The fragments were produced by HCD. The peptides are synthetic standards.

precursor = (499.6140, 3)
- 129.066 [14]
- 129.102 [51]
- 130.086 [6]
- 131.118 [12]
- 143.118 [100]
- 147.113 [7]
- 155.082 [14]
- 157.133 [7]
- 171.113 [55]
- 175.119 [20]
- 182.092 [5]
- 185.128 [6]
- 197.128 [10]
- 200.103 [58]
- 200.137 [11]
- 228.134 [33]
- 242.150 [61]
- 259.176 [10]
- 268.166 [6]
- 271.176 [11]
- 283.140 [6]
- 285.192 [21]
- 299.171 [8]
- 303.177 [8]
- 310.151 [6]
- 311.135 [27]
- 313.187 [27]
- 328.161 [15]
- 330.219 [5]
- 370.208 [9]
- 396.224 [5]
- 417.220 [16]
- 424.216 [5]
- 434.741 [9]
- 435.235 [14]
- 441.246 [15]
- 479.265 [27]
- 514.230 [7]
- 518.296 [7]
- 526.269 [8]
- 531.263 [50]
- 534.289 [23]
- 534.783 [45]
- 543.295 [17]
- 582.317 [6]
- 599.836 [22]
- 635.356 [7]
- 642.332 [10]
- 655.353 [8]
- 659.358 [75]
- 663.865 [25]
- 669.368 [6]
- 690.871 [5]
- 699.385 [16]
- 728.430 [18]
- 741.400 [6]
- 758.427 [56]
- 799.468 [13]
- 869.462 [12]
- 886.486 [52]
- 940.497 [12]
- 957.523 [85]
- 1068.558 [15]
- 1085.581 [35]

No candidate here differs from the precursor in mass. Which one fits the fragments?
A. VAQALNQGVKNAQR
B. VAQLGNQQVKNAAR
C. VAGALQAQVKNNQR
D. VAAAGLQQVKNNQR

C fits best. A count of matched b and y ions gives 8 for A, 8 for B, 18 for C and 13 for D.

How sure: 99%
Labelled peaks: a2 = 143.118 | y8 = 957.523 | y5 = 659.358 | internal LQ = 242.150 | internal QA = 200.103 | y6 = 758.427 | b2 = 171.113 | y7 = 886.486 | y4 = 531.263 | y9-NH3++ = 534.783 | y9 = 1085.581 | b3 = 228.134 | internal ALQ = 313.187 | y8++ = 479.265 | y12++ = 663.865 | y10++ = 599.836 | y1 = 175.119 | y9++ = 543.295 | y3 = 417.220 | y13++ = 699.385 | internal QAQ = 328.161 | y9-NH3 = 1068.558 | internal LQAQ = 441.246 | internal AG = 129.066 | y7-NH3++ = 435.235 | y7-NH3 = 869.462 | y8-NH3 = 940.497 | a4 = 271.176 | a3 = 200.137 | y5-NH3 = 642.332 | internal GALQ = 370.208 | y2 = 303.177 | b4 = 299.171 | y12-NH3++ = 655.353 | internal AL-CO = 157.133 | y11++ = 635.356 | internal AL = 185.128 | y6-NH3 = 741.400 | y13-NH3++ = 690.871